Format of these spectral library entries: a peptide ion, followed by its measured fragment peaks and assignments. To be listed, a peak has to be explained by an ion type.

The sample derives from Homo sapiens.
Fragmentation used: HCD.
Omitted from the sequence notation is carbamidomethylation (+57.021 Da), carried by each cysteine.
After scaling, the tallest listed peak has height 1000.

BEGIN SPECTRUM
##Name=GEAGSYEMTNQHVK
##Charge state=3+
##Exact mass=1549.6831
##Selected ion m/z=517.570
m/z	intensità	assegnazione
110.071	128	imm H
129.066	45	int AG
129.102	138	y(1)-H2O
130.086	120	y(1)-NH3
136.076	741	imm Y
147.113	226	y(1)
159.076	1000	a(2)
187.071	994	b(2)
201.087	60	int EA
216.098	70	int TN
223.108	272	int SY-CO
237.136	95	int HV
246.181	83	y(2)
251.102	57	int SY
265.119	91	int YE-CO
293.112	135	int YE
383.239	273	y(3)
429.214	74	y(7)²⁺
481.214	97	int TNQH
484.734	65	y(8)-H2O²⁺
575.272	276	y(9)²⁺
609.782	65	y(10)-H2O²⁺
625.341	315	y(5)
647.296	111	y(11)²⁺
682.813	257	y(12)²⁺
726.387	679	y(6)
840.399	78	y(7)-NH3
857.430	910	y(7)
968.466	117	y(8)-H2O
969.454	115	y(8)-NH3
986.480	490	y(8)
END SPECTRUM
Confidence in the match: very strong

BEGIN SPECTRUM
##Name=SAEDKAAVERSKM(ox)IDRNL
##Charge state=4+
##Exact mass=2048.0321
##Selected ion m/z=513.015
m/z	intensità	assegnazione
102.055	103	imm E
131.081	1000	a(2)
159.076	393	b(2)
402.249	83	y(3)
491.258	122	y(17)⁴⁺
491.505	105	y(17)⁴⁺ isotope
497.014	116	parent-CH4SO⁴⁺
517.271	177	y(4)
549.637	79	y(14)³⁺
549.975	129	y(14)³⁺ isotope
587.982	173	y(15)³⁺
607.335	53	y(10)-CH4SO²⁺
630.355	86	y(5)
630.992	253	y(16)³⁺
636.831	69	b(12)²⁺
639.332	150	y(10)²⁺
654.671	185	y(17)³⁺
655.008	265	y(17)³⁺ isotope
656.870	89	y(11)-CH4SO²⁺
688.866	177	y(11)²⁺
692.388	136	y(12)-CH4SO²⁺
724.384	237	y(12)²⁺
727.906	164	y(13)-CH4SO²⁺
759.904	375	y(13)²⁺
END SPECTRUM
Confidence in the match: very strong

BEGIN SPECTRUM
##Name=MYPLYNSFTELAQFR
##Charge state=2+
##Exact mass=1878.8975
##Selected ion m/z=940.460
m/z	intensità	assegnazione
136.076	16	imm Y
175.120	34	y(1)
183.150	80	int PL-CO
211.145	98	int PL
267.117	157	a(2)
295.112	105	b(2)
322.189	55	y(2)
374.208	65	int YPL
392.165	63	b(3)
450.248	66	y(3)
477.252	20	a(4)
488.252	44	int PLYN
505.250	62	b(4)
521.285	85	y(4)
575.286	20	int PLYNS
634.369	55	y(5)
640.318	29	a(5)
668.312	50	b(5)
688.337	13	y(11)²⁺
722.351	12	int PLYNSF
763.412	46	y(6)
782.356	23	b(6)
784.403	42	y(13)-H2O²⁺
784.897	100	y(13)-NH3²⁺
793.407	1000	y(13)²⁺
864.459	83	y(7)
869.385	11	b(7)
874.939	49	y(14)²⁺
931.458	13	parent-H2O²⁺
931.958	23	parent-H2O²⁺ isotope
1011.529	75	y(8)
1098.561	91	y(9)
1212.606	151	y(10)
1359.641	10	b(11)
1375.671	115	y(11)
1488.750	22	y(12)
1585.811	70	y(13)
END SPECTRUM
Confidence in the match: very strong